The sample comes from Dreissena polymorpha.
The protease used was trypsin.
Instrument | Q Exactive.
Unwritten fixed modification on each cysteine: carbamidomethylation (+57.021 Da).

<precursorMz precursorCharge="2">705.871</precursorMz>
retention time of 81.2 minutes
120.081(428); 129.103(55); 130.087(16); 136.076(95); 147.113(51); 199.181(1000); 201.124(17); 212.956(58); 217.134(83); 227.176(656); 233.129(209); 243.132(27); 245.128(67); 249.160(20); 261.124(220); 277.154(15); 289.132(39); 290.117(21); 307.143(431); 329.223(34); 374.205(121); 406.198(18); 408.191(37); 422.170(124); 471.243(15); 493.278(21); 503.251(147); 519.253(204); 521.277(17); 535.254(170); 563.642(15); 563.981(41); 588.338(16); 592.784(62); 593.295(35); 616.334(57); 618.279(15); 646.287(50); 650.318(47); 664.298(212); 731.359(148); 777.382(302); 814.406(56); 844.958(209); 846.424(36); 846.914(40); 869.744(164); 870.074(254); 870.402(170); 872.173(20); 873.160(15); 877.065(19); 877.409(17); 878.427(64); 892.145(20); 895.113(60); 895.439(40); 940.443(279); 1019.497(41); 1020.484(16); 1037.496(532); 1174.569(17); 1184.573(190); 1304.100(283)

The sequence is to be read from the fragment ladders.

A precursor at m/z 705.871 with charge 2+ means a neutral mass of 1409.727 Da.

From a start of water plus a proton (19.018), the y ions read from the C-terminal end:
y1 147.113: +128.095 = K
y2 307.143: +160.030 = C(+57.02)
y3 422.170: +115.027 = D
y4 535.254: +113.084 = L/I
y5 664.298: +129.044 = E
y6 777.382: +113.084 = L/I
y7 940.443: +163.061 = Y
y8 1037.496: +97.053 = P
y9 1184.573: +147.077 = F
Spacing between the final y ion and MH+: 226.16 = a gap consistent with L/I + L/I

Combined: [226.16 Da]FPYLELDCK. These steps give only the mass of each gap. L is written for L/I.

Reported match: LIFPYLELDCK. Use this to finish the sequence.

226.16: LI, 226.168 by calculation
Its calculated mass is 1409.726 Da, and the precursor gives 1409.727.

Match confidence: confident, 99%
Assignments: 120.081 Imm-F | 129.103 y1-H2O | 130.087 y1-NH3 | 136.076 Imm-Y | 147.113 y1 | 199.181 a2 | 217.134 internal FP-CO | 227.176 b2 | 233.129 internal PY-CO | 243.132 internal LE | 245.128 internal FP | 249.160 internal YL-CO | 261.124 internal PY | 277.154 internal YL | 289.132 y2-H2O | 290.117 y2-NH3 | 307.143 y2 | 374.205 internal PYL | 406.198 internal YLE | 408.191 internal FPY | 422.170 y3 | 471.243 internal LELD | 503.251 internal PYLE | 519.253 y8²⁺ | 521.277 internal IFPY | 535.254 y4 | 592.784 y9²⁺ | 616.334 internal PYLEL | 646.287 y5-H2O | 664.298 y5 | 731.359 internal PYLELD | 777.382 y6 | 940.443 y7 | 1037.496 y8 | 1184.573 y9